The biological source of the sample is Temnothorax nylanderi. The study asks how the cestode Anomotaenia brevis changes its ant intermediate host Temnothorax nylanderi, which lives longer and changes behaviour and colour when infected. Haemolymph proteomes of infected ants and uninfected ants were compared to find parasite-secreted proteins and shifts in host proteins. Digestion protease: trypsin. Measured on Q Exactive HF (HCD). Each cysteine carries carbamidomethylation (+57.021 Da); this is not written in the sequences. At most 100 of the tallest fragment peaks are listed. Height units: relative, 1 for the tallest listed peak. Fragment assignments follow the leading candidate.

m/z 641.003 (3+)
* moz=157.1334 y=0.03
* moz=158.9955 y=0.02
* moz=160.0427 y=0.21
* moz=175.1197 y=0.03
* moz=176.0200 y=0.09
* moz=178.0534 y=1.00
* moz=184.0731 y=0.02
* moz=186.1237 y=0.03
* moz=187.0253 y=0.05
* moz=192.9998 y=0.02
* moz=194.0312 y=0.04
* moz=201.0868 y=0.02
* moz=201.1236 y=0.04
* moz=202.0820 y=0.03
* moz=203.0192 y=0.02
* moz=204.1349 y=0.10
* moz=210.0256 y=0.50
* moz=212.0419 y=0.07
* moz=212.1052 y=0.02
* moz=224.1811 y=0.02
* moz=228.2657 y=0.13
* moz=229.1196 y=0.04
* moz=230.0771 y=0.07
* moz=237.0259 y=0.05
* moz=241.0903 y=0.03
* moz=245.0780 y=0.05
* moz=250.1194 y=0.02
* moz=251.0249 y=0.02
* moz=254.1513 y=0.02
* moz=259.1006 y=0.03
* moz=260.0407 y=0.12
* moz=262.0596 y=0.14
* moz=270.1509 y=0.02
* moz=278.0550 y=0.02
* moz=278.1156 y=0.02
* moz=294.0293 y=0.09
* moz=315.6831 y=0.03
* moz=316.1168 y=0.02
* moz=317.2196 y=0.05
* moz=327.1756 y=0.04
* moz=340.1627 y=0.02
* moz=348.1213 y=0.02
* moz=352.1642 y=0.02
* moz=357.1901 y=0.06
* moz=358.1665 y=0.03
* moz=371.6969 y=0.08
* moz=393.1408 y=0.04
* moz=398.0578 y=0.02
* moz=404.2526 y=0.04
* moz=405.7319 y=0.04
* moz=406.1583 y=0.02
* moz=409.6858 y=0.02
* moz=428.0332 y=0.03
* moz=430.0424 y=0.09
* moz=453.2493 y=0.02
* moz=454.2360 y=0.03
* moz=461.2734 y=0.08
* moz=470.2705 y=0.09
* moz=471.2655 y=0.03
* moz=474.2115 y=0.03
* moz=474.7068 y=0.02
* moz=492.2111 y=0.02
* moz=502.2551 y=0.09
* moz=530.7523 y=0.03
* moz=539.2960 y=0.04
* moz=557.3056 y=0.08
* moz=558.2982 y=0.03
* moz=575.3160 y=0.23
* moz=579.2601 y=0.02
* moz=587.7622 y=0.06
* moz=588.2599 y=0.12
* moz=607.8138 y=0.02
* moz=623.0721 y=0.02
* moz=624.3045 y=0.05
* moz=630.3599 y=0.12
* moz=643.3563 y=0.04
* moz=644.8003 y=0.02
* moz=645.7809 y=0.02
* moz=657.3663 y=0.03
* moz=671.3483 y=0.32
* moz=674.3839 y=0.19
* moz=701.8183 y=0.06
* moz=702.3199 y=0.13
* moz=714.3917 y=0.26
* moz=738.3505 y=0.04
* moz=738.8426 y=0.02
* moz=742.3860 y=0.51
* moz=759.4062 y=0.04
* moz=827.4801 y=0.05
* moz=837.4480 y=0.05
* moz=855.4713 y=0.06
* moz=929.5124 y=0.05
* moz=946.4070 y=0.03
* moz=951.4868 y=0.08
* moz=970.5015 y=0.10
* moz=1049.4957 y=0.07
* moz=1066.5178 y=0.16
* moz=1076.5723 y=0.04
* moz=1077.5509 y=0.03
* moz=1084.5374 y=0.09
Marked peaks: {"y2 +GK": 204.13, "y3 +I": 317.22, "y4 +S": 404.25, "y5 +G": 461.27, "y6 +N": 575.32, "y7 +V": 674.38, "y8 +Y": 837.45, "y9 +N": 951.49, "y10 +D": 1066.52, "b3 +RAE": 357.19, "b4 +I": 470.27, "b5 +S": 557.31, "b6 +N": 671.35, "b7 +A": 742.39, "b7 2+": 371.70, "b8 +I": 855.47, "b9 +D": 970.50, "b10 +N": 1084.54, "b11 2+ +Y": 624.30, "y2-H2O": 186.12, "y10-NH3": 1049.50, "b3-NH3": 340.16, "b4-NH3": 453.25, "b5-H2O": 539.30, "b5-H2O 2+": 270.15, "b6-H2O 2+": 327.18, "a6": 643.36, "a7": 714.39, "a8": 827.48, "int. DNY": 393.14, "int. DNYV": 492.21}
Candidate: RAEISNAIDNYVNGSIGK
Estimated confidence: very likely, 90%
Formula: C81H133N25O29 | Calculated monoisotopic mass: 1919.9701 Da | Residues the ladder does not order: R1-E3, G17-K18